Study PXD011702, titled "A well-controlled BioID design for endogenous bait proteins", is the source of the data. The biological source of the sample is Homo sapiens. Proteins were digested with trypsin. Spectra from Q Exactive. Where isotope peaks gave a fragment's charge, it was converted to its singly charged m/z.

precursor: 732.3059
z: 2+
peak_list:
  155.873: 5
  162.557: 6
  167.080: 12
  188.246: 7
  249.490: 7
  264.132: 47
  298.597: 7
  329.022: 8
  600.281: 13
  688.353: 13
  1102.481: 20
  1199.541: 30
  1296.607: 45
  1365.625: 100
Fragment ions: 1199.541 -> b9
Peptide candidates:
  YWELIYEDSMD (50%)
  other (50%)
Measured neutral mass: 1462.597 Da